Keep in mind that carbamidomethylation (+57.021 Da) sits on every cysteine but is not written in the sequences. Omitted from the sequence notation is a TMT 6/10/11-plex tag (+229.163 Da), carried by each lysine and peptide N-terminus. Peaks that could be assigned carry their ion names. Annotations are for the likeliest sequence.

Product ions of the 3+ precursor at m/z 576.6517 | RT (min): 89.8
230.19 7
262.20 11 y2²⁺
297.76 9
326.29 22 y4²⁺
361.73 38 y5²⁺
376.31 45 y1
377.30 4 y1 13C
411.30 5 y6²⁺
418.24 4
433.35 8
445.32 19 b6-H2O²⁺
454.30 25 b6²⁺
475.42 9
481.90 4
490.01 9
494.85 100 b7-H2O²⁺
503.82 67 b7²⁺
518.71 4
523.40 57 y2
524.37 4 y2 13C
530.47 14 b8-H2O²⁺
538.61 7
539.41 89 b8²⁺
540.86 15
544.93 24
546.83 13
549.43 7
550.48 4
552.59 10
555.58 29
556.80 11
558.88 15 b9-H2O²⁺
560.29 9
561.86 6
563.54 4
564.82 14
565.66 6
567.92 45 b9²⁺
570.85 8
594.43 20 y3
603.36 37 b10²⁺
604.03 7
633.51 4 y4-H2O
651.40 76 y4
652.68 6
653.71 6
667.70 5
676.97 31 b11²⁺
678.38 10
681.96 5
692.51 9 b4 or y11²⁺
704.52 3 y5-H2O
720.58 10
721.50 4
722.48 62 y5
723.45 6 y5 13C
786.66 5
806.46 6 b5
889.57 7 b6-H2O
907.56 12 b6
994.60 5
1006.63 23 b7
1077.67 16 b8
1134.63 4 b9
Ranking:
- DFTVNTVAGAM[+15.9949]K	99%
Modifications: oxidation on M11 | Intensity explained: 76% | Bond coverage: 7 of 11 | Protein match: Rho GTPase-activating protein 35 (ARHGAP35, Q9NRY4) | Protein positions: 1311-1322 | Observed mass: 1726.933 Da | Residues whose order the peaks leave open: D1-N5

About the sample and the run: The sample derives from Homo sapiens. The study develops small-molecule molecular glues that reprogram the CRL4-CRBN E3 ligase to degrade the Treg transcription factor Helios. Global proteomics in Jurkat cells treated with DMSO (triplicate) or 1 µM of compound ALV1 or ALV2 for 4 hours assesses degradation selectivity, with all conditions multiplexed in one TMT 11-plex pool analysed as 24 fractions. The digesting enzyme was trypsin. Instrument: Orbitrap Fusion Lumos, CID. Low-resolution MS/MS; allow 0.5 m/z on fragment masses.